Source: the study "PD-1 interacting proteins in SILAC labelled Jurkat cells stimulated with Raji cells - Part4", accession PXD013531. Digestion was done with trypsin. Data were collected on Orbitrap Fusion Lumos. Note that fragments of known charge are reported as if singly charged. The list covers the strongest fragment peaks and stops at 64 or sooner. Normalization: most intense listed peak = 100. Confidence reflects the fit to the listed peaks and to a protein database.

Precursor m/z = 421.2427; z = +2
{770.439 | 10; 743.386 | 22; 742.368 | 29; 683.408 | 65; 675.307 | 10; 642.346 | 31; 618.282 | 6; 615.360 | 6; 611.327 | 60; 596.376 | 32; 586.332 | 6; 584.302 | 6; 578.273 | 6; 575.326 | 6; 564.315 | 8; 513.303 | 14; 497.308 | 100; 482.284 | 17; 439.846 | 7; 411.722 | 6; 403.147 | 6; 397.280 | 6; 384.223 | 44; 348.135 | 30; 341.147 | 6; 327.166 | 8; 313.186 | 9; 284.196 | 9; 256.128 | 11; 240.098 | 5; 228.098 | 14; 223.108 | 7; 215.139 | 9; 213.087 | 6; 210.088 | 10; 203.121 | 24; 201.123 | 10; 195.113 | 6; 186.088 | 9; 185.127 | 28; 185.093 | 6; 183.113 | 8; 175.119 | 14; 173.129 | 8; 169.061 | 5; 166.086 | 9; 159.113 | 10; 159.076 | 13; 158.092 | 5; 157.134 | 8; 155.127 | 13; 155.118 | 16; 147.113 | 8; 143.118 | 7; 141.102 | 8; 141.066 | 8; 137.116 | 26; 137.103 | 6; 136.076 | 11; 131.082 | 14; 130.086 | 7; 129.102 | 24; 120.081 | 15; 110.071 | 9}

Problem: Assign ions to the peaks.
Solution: 131.082 is a2, 141.066 is b2-H2O, 159.076 is b2, 185.127 is y1, 228.098 is b3-H2O, 284.196 is int VLA, 313.186 is y2, 327.166 is b4-H2O, 384.223 is y3, 497.308 is y4, 596.376 is y5, 683.408 is y6, 770.439 is y7

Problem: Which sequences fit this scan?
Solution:
* ASSVLAQR(+10.01) [99%]

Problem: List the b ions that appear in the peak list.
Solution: b2.